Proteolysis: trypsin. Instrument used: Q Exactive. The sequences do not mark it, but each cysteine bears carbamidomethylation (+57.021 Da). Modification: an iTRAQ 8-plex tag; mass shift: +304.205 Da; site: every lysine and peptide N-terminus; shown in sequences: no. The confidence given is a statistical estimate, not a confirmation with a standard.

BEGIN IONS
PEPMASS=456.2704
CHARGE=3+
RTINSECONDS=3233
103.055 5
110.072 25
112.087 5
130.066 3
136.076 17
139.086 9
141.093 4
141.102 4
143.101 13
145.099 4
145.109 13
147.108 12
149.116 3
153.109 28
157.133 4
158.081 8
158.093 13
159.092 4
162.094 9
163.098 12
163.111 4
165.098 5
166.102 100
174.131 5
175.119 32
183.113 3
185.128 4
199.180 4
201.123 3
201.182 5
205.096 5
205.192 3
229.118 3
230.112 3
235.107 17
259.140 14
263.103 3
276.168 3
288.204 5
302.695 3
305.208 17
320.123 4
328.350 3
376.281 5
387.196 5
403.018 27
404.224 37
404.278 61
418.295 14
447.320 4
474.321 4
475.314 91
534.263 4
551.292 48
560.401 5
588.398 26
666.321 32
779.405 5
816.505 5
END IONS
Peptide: VALLDFGATR
Confidence: near certain, 99%
Modifications: only the fixed ones
Molecular formula: C55[13C]7H103N16[15N]O17
Theoretical neutral mass: 1365.7923 Da
Precursor mass error: -2.1 ppm
Cleavages seen: 8 of 9
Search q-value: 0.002
Neutral mass: 1365.789 Da
Explained peaks:
- 475.314: b2
- 404.278: b1
- 551.292: y5
- 404.224: y4
- 175.119: y1
- 666.321: y6
- 588.398: b3
- 235.107: int DF-CO
- 259.140: y2-NH3
- 158.093: y1-NH3
- 165.098: y3-H2O++
- 205.096: int FG
- 376.281: a1
- 816.505: b5
- 112.087: imm R-NH3
- 779.405: y7
- 560.401: a3
- 387.196: y4-NH3
- 185.128: int AL
- 320.123: int DFG
- 157.133: int AL-CO
- 447.320: a2
- 534.263: y5-NH3
- 230.112: int GAT
- 229.118: int LD
- 276.168: y2
- 201.123: int LD-CO
- 263.103: int DF